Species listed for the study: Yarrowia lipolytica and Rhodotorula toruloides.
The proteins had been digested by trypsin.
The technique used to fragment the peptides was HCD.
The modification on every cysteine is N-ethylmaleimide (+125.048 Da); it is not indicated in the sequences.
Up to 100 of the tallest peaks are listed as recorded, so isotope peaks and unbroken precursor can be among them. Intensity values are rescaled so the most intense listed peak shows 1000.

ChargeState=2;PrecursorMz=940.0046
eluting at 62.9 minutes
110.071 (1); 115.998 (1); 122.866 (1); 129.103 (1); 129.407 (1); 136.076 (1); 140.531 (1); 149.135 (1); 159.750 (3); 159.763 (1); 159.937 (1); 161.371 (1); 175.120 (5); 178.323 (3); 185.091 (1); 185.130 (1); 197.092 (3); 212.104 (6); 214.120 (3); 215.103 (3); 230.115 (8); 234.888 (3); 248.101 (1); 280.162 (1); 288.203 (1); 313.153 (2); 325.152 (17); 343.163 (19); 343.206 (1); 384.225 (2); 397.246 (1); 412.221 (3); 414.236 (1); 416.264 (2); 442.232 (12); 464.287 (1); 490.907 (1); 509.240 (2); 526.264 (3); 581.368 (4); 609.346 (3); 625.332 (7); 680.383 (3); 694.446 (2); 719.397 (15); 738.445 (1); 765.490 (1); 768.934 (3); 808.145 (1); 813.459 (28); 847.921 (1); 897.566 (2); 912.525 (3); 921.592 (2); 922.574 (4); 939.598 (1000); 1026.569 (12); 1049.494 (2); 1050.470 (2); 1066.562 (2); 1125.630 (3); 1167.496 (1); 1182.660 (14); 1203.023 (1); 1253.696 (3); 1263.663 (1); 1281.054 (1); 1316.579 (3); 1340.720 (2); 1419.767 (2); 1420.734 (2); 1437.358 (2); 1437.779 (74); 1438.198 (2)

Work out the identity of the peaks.
175.120 (y1); 185.091 (int(PS)); 197.092 (b2-H2O); 212.104 (int(TQ-H2O)); 214.120 (int(VN)); 215.103 (b2); 230.115 (int(TQ)); 288.203 (y2); 313.153 (int(PSAG)); 325.152 (b3-H2O); 343.163 (b3); 412.221 (int(QVPS)); 414.236 (a4); 416.264 (y3); 442.232 (b4); 526.264 (int(PTAQQ)); 719.397 (y14++); 768.934 (y15++); 813.459 (y7); 912.525 (y8); 1026.569 (y9); 1066.562 (b11); 1125.630 (y10); 1182.660 (y11); 1253.696 (y12); 1340.720 (y13); 1419.767 (y14-H2O); 1420.734 (y14-NH3); 1437.779 (y14)

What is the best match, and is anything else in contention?
#1 (+42.01)-ATQVPSAGVNVPTAQQLR | 99%

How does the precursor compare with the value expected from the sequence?
The m/z should be 940.0052 in theory, so the error is -0.7 ppm.

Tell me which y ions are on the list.
y1, y2, y3, y7, y8, y9, y10, y11, y12, y13, y14 and y15.